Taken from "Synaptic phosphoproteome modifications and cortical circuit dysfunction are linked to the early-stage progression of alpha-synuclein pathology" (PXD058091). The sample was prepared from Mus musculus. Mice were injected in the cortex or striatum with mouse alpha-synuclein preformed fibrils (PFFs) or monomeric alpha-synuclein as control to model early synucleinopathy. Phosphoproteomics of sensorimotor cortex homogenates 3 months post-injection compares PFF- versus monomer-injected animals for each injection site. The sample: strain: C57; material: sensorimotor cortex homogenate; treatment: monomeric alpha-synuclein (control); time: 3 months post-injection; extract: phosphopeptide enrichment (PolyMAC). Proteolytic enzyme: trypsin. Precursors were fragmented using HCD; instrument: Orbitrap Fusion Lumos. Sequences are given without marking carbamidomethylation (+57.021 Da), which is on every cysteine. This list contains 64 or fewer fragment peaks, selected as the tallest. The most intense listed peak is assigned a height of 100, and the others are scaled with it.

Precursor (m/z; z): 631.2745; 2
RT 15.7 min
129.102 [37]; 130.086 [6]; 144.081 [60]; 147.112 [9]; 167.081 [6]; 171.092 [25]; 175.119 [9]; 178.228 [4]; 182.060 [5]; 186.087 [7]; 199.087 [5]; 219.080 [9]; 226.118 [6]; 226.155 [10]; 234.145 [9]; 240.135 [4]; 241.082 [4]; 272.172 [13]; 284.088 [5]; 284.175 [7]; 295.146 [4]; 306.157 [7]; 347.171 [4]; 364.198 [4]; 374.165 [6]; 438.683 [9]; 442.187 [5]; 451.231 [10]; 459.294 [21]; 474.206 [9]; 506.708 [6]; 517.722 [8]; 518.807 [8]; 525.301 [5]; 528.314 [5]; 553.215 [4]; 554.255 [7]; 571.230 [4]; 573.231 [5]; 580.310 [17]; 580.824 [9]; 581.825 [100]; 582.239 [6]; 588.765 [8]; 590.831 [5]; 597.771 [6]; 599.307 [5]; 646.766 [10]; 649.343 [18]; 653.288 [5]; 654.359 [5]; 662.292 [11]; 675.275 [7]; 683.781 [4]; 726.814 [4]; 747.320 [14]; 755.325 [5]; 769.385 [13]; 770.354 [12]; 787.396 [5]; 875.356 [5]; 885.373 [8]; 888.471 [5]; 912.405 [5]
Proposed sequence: M[Oxidation]AGPAAPPGGS[Phospho]PR
Match probability: 90%
PTMs: oxidation on M1 and phosphorylation on S11; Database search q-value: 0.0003; Organism: Mus musculus; Precursor neutral mass: 1260.534 Da; Stretches of unproven order: M1-A2, G3-A6, G9-S11
Peaks accounted for:
129.102 [37] = n/a; 130.086 [6] = n/a; 144.081 [60] = n/a; 147.112 [9] = n/a; 167.081 [6] = n/a; 171.092 [25] = n/a; 175.119 [9] = y1; 178.228 [4] = n/a; 182.060 [5] = n/a; 186.087 [7] = n/a; 199.087 [5] = n/a; 219.080 [9] = b2; 226.118 [6] = n/a; 226.155 [10] = n/a; 234.145 [9] = n/a; 240.135 [4] = n/a; 241.082 [4] = n/a; 272.172 [13] = y2; 284.088 [5] = n/a; 284.175 [7] = n/a; 295.146 [4] = n/a; 306.157 [7] = n/a; 347.171 [4] = n/a; 364.198 [4] = n/a; 374.165 [6] = y7++; 438.683 [9] = n/a; 442.187 [5] = n/a; 451.231 [10] = b6-CH4SO; 459.294 [21] = n/a; 474.206 [9] = n/a; 506.708 [6] = n/a; 517.722 [8] = n/a; 518.807 [8] = n/a; 525.301 [5] = n/a; 528.314 [5] = n/a; 553.215 [4] = y5; 554.255 [7] = n/a; 571.230 [4] = n/a; 573.231 [5] = n/a; 580.310 [17] = n/a; 580.824 [9] = n/a; 581.825 [100] = n/a; 582.239 [6] = n/a; 588.765 [8] = n/a; 590.831 [5] = n/a; 597.771 [6] = n/a; 599.307 [5] = n/a; 646.766 [10] = n/a; 649.343 [18] = y7-H3PO4; 653.288 [5] = n/a; 654.359 [5] = n/a; 662.292 [11] = n/a; 675.275 [7] = n/a; 683.781 [4] = n/a; 726.814 [4] = n/a; 747.320 [14] = y7; 755.325 [5] = n/a; 769.385 [13] = n/a; 770.354 [12] = n/a; 787.396 [5] = n/a; 875.356 [5] = n/a; 885.373 [8] = n/a; 888.471 [5] = y10-H3PO4; 912.405 [5] = n/a